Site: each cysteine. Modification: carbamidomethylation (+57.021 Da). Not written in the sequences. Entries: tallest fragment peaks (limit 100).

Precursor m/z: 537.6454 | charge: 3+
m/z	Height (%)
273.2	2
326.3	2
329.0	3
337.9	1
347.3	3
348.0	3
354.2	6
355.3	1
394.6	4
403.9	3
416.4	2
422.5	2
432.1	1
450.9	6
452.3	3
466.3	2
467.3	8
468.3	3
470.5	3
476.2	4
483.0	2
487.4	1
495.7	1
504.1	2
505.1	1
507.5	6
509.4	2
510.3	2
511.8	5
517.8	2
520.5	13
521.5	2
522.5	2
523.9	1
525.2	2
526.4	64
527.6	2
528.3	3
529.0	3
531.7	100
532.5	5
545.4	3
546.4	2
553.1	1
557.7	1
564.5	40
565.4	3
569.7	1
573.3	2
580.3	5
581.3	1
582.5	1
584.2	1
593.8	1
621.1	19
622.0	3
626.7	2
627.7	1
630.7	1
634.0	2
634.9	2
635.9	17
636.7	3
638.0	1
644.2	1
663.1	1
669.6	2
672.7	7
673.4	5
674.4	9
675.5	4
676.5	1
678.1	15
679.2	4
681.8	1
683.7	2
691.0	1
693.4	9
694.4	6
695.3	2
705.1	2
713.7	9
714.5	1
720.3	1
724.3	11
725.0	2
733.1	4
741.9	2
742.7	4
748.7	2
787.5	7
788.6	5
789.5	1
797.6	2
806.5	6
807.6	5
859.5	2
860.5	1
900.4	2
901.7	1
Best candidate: QGANINLLLEELRK
Confidence in the match: confident
Calculated monoisotopic mass: 1609.9152 Da; Precursor error: -0.5 ppm; Matched intensity: 46%; Backbone bonds with an ion: 9 of 13; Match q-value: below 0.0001; Taxon: Magallana gigas; Residues whose order the peaks leave open: Q1-G2, E11-K14
What each peak is: [(450.9, "y7^2+"), (467.3, "b5-NH3"), (468.3, "b5-NH3 iso1"), (507.5, "y8^2+"), (531.7, "precursor-H2O^3+"), (545.4, "y4"), (564.5, "y9^2+"), (621.1, "y10^2+"), (674.4, "y5"), (675.5, "y5 iso1"), (678.1, "y11^2+"), (693.4, "b7-H2O"), (713.7, "y12^2+"), (724.3, "b13-H2O^2+ or b13-NH3^2+"), (787.5, "y6")]

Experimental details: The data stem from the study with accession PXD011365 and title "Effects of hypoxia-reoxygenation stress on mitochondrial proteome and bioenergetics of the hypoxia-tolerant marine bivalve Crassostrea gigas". The sample was prepared from Magallana gigas. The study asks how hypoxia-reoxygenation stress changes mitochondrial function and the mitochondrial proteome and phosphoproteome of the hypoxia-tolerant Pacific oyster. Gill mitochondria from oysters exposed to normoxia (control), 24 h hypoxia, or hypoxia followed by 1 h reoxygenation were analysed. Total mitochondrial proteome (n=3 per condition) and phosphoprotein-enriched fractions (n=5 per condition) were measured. Recorded for this sample: material: gill mitochondria; extract: phosphoprotein-enriched mitochondrial proteins. Proteins were digested with trypsin. Low-resolution MS/MS; allow 0.5 m/z on fragment masses.